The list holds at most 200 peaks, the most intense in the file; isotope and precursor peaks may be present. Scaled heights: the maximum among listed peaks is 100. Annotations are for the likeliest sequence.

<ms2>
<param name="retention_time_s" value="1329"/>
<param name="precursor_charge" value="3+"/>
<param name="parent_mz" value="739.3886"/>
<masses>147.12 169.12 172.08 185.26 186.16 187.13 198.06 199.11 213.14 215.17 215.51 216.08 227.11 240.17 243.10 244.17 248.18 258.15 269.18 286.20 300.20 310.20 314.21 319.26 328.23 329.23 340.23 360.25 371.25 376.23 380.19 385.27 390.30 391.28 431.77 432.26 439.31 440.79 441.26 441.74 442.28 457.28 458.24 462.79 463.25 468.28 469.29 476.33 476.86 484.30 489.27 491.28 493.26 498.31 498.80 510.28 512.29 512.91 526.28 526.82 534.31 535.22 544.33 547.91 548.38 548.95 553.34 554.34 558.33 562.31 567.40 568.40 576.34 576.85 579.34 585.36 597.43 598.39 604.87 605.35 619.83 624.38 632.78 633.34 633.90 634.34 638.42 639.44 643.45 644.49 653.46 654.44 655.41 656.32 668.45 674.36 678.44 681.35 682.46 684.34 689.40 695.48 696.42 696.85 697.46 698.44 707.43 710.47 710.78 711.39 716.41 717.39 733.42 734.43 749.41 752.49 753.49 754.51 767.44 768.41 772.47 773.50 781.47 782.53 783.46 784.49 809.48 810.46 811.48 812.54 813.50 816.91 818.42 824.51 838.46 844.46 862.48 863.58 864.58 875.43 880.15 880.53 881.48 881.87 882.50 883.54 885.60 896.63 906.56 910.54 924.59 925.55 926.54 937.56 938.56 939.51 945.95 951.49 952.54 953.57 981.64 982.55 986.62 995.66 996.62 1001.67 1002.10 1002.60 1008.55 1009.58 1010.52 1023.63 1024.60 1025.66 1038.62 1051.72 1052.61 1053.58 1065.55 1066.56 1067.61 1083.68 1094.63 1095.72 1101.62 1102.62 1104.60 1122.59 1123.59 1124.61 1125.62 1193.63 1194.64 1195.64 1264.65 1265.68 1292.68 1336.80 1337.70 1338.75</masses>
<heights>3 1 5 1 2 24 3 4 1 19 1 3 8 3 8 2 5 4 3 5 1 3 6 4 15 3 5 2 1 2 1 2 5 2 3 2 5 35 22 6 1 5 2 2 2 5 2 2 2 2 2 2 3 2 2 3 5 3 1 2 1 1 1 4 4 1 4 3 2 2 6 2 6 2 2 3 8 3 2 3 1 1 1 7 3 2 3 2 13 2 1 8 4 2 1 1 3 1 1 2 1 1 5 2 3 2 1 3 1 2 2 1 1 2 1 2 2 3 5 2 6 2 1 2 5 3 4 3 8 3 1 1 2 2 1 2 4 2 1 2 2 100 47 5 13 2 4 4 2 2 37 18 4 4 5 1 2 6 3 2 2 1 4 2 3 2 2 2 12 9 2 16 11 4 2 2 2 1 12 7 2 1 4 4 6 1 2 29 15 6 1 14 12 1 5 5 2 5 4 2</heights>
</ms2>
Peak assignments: {"147.12": "y1 +K", "248.18": "y2 +T", "319.26": "y3 +A", "390.30": "y4 +A", "553.34": "y5 +Y", "654.44": "y6 +T", "783.46": "y7 +E", "880.53": "y8 +P", "440.79": "y8^2", "951.49": "y9 +A", "1008.55": "y10 +G", "1065.55": "y11 +G", "1122.59": "y12 +G", "1193.63": "y13 +A", "215.17": "b2 +DV", "328.23": "b3 +I", "457.28": "b4 +E", "585.36": "b5 +K", "811.48": "b7 +PE", "924.59": "b8 +I", "1023.63": "b9 +V", "1094.63": "b10 +A", "1336.80": "b14", "862.48": "y8-H2O", "310.20": "b3-H2O", "439.31": "b4-H2O", "187.13": "a2", "391.28": "y4+i", "458.24": "b4+i", "655.41": "y6+i", "784.49": "y7+i", "812.54": "b7+i", "863.58": "y8-H2O+i", "881.48": "y8+i", "925.55": "b8+i", "952.54": "y9+i", "1009.58": "y10+i", "1024.60": "b9+i", "1066.56": "y11+i", "1095.72": "b10+i", "1123.59": "y12+i", "1194.64": "y13+i", "1337.70": "b14+i"}
First choice: DVIEKPEIVAGGGAPETYAATK [high]
Elemental formula: C98H158N24O34
Error: +3.0 ppm
Share of listed intensity explained: 55%
Backbone bonds with an ion: 19 of 21
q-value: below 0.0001

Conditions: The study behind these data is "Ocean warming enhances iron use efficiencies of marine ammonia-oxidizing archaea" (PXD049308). Taxon: Nitrosopumilus maritimus SCM1. Experimental condition: strain: SCM1; material: whole cells; medium: trace metal clean medium with 1 mM ammonia. Peptides were generated by digestion with trypsin. Acquisition was done on Orbitrap Fusion. Fragment m/z values are accurate only to about 0.5.